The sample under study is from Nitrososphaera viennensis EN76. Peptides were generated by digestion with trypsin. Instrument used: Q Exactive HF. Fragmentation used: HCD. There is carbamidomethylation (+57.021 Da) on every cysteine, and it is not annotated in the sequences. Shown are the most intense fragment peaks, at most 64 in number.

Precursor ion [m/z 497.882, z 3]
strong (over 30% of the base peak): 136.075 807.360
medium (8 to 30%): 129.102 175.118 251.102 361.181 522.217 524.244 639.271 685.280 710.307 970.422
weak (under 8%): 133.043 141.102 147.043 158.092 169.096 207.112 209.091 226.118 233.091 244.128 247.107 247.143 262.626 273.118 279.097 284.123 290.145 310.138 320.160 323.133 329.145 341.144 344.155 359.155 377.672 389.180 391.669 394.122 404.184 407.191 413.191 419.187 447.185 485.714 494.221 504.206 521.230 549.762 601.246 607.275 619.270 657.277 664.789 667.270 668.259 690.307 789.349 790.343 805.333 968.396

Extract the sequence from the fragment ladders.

For precursor m/z 497.882 and charge 3+: neutral mass 1490.624 Da.

y-ion ladder, read starting at the C-terminus, from H2O plus a proton (19.018):
y1 175.118: +156.100 = R
y2 290.145: +115.027 = D
y3 361.181: +71.036 = A
y4 524.244: +163.063 = Y
y5 639.271: +115.027 = D
y6 710.307: +71.036 = A
y7 807.360: +97.053 = P
y8 970.422: +163.062 = Y
The last y ion falls 521.21 short of MH+, which corresponds to residues not identified by this step

The b ladder begins at 1.007 (a proton) and is read from the N-terminus:
b2 279.097: +278.090 = tentatively D + Y, or F + M, or M + M(+15.99), order unknown
b3 394.122: +115.025 = D
b4 522.217: +128.095 = K
b5 685.280: +163.063 = Y
b 968.396: +283.116 = tentatively P + W, order unknown

Result: [278.090 Da]DKYPADYADR, incomplete where a mass is shown.

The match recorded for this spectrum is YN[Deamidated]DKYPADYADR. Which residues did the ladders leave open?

278.090: YN[Deamidated], 278.090 by calculation
The whole peptide comes to 1490.631 Da, against 1490.624 measured.

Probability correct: 99%
Annotated peaks: 136.08: imm. Y; 141.10: int(PA-CO); 158.09: y1-NH3; 169.10: int(PA); 175.12: y1; 244.13: int(DK); 251.10: a2; 262.63: y4++; 273.12: y2-NH3; 279.10: b2; 284.12: int(PAD); 290.15: y2; 344.16: y3-NH3; 359.16: int(N[Deamidated]DK); 361.18: y3; 391.67: b6++; 394.12: b3; 404.18: y7++; 407.19: int(DKY); 447.19: int(YPAD); 485.71: y8++; 494.22: a4; 504.21: b4-H2O; 522.22: b4; 524.24: y4; 549.76: y9++; 607.28: y10++; 639.27: y5; 664.79: y11++; 667.27: b5-H2O; 668.26: b5-NH3; 685.28: b5; 710.31: y6; 789.35: y7-H2O; 807.36: y7; 968.40: b8; 970.42: y8